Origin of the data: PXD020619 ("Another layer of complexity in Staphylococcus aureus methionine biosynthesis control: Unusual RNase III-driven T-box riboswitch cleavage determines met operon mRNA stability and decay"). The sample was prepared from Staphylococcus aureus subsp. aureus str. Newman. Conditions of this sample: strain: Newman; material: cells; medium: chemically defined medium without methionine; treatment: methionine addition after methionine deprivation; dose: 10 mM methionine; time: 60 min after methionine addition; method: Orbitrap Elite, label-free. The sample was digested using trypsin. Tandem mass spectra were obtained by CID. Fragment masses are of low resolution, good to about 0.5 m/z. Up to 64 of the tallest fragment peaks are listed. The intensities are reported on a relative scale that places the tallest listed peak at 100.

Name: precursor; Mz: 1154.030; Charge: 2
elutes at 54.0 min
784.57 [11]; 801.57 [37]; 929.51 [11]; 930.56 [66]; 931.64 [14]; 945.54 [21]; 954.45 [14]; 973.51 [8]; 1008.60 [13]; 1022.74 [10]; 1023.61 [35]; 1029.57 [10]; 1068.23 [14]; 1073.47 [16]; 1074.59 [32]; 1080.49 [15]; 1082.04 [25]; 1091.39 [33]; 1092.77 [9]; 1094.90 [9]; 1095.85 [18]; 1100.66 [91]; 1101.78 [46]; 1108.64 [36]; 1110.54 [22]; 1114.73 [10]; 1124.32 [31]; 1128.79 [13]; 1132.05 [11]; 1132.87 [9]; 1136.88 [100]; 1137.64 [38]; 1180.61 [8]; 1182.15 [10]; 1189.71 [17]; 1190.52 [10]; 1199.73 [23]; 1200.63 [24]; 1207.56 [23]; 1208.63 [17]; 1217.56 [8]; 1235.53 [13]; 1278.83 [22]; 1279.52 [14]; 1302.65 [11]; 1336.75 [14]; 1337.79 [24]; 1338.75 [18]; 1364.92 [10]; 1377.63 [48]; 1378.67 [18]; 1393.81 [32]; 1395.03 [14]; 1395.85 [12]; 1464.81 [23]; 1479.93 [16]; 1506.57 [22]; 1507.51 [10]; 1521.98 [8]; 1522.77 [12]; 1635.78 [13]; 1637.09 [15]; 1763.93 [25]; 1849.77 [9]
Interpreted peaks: 801.57 [y7]; 930.56 [y8]; 1029.57 [y9]; 1100.66 [y10]; 1199.73 [y11]; 1336.75 [y12]; 1393.81 [y13]; 1464.81 [y14]; 1521.98 [y15]; 1635.78 [y16]; 1023.61 [y19++]; 1108.64 [b10]; 1207.56 [b11]; 1377.63 [b13]; 1506.57 [b14]; 1849.77 [b17]; 954.45 [b9-NH3]; 1091.39 [b10-NH3]; 1080.49 [a10]; 931.64 [y8 iso1]; 1101.78 [y10 iso1]; 1208.63 [b11 iso1]; 1378.67 [b13 iso1]; 1507.51 [b14 iso1]
Call: TC(+57.02)SYC(+57.02)NGAGHVAVEQNTILGR
Confidence: 99%
Monoisotopic mass: 2306.0532 Da
Share of listed intensity explained: 48%
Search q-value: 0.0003
Taxon: Staphylococcus aureus
Precursor neutral mass: 2306.045 Da
Order not shown by the fragments: T1-C2, S3-C5, Q15-T17, I18-R21